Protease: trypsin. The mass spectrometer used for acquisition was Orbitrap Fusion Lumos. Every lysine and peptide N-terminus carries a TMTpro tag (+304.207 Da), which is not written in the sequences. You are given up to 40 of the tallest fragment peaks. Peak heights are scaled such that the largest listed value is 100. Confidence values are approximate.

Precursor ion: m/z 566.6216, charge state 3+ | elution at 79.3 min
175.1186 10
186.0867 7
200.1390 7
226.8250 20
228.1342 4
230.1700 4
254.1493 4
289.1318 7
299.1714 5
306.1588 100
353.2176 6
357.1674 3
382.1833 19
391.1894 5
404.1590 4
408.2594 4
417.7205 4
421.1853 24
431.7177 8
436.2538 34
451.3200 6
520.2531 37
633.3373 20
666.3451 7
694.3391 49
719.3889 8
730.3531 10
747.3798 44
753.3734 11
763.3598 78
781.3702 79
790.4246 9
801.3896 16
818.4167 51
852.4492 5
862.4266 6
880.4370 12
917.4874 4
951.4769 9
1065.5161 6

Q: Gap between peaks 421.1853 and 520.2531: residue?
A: With a residue mass of 99.0684, valine (V) matches the gap of 99.0678.

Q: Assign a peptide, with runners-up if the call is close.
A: MEQ[Deamidated]SVANLVDMR
Certainty: 98%

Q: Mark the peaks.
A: 175.1186: y(1) | 306.1588: y(2) | 421.1853: y(3) | 520.2531: y(4) | 633.3373: y(5) | 747.3798: y(6) | 818.4167: y(7) | 917.4874: y(8) | 436.2538: b(1) | 694.3391: b(3) | 781.3702: b(4) | 880.4370: b(5) | 951.4769: b(6) | 1065.5161: b(7) | 289.1318: y(2)-NH3 | 404.1590: y(3)-NH3 | 730.3531: y(6)-NH3 | 801.3896: y(7)-NH3 | 763.3598: b(4)-H2O | 862.4266: b(5)-H2O | 408.2594: a(1) | 666.3451: a(3) | 753.3734: a(4) | 852.4492: a(5) | 186.0867: internal AN | 200.1390: internal NL-CO | 228.1342: internal NL | 299.1714: internal ANL

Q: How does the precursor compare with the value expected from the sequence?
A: Error -1.1 ppm vs. calculated m/z 566.6222.

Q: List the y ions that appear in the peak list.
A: y1, y2, y3, y4, y5, y6, y7 and y8.

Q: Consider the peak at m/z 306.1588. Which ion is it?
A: The peak at m/z 306.1588 is the ion y(2), which here means the last 2 residues (MR), charge 1+.